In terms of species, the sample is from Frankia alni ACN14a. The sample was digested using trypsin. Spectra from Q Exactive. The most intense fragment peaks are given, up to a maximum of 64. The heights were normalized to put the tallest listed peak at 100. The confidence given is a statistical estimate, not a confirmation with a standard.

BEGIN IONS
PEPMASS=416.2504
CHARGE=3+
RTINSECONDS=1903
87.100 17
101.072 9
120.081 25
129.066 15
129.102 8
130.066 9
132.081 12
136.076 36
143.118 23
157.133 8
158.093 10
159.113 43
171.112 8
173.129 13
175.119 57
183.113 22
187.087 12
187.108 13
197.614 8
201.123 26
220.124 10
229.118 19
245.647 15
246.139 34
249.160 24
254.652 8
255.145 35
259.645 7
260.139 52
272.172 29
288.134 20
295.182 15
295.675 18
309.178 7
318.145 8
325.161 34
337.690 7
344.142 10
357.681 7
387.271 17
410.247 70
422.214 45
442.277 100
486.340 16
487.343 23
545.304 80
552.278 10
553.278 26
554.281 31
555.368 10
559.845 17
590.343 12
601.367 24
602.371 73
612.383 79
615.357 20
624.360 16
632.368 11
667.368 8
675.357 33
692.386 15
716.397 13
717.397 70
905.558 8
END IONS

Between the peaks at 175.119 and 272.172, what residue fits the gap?
The observed gap, 97.053, agrees with the residue mass of proline (P), 97.053.

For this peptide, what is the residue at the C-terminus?
Residue: arginine (R).

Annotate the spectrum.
{"y(1) +R": 175.119, "y(2) +P": 272.172, "y(4) +GL": 442.277, "y(6) +GL": 612.383, "y(9) +PPV": 905.558, "y(11) 2+ +GR": 559.845, "b(4) 2+": 220.124, "b(7) +PVG": 692.386, "y(2)-NH3": 255.145, "b(3)-NH3": 325.161, "b(4)-NH3": 422.214, "b(5)-H2O 2+": 259.645, "b(5)-NH3 2+": 260.139, "b(6)-H2O 2+": 309.178, "b(7)-NH3": 675.357, "b(7)-H2O 2+": 337.690, "a(1)": 101.072, "a(2)": 158.093, "precursor-H2O 3+": 410.247, "int GL-CO": 143.118, "int GL": 171.112}

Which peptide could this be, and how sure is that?
QGRPPVGLGLPR (99%)

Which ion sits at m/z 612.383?
At m/z 612.383 the ion is y(6), which denotes the last 6 residues (GLGLPR), charge 1+.

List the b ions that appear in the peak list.
b4 and b7.

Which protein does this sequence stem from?
Thiamine-phosphate synthase (thiE, Q0RFM7), residues 146 to 157.